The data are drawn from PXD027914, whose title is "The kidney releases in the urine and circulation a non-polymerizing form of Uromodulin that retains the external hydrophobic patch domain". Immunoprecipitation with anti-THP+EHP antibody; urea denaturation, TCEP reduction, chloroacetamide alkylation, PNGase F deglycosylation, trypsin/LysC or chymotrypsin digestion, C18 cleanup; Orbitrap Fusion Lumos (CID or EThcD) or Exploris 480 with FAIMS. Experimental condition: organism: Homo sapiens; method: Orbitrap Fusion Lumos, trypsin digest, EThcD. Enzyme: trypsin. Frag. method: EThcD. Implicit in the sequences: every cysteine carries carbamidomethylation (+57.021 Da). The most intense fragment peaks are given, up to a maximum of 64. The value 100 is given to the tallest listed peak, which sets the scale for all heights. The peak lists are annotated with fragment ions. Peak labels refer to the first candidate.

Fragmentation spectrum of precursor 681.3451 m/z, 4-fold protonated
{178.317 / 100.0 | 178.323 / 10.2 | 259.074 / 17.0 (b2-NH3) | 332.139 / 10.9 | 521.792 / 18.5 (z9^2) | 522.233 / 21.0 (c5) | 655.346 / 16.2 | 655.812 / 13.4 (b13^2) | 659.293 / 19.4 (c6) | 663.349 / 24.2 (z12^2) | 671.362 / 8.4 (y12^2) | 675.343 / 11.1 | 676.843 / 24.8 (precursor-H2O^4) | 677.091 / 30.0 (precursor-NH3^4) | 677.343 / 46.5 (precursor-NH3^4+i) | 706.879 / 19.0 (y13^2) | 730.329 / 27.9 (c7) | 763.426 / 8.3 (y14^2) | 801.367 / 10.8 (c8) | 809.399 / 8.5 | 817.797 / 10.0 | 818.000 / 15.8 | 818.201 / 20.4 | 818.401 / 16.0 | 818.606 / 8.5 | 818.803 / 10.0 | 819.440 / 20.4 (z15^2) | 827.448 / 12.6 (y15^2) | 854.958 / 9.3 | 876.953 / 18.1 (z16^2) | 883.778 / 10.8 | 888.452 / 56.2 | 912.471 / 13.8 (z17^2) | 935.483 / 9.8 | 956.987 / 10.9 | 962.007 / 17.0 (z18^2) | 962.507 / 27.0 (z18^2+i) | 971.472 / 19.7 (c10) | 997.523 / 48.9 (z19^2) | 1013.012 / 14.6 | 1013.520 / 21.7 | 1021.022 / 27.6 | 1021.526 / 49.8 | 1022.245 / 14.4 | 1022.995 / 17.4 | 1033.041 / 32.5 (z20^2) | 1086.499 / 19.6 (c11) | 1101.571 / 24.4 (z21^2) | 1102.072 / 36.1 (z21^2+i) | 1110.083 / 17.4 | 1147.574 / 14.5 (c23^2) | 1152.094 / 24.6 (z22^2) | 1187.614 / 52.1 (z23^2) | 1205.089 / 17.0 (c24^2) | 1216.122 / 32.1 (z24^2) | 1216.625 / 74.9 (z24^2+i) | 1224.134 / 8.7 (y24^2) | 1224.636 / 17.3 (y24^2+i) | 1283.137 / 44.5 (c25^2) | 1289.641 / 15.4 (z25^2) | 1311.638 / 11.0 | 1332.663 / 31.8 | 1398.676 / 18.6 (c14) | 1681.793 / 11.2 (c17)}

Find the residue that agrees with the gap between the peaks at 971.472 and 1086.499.
The step is 115.027; aspartate (D) has residue mass 115.027 and matches it.

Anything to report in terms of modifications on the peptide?
Yes. What should be reported: oxidation on M2.

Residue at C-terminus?
The residue is arginine (R).

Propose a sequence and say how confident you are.
QM[Oxidation]GATHAAVADQLADPASAILDIDRR
Confidence in the match: confident

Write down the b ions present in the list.
b13.

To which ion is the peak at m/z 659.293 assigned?
For m/z 659.293, the assignment is c6: the first 6 residues (QMGATH), charge 1+.

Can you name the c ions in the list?
c5, c6, c7, c8, c10, c11, c14, c17, c23, c24 and c25.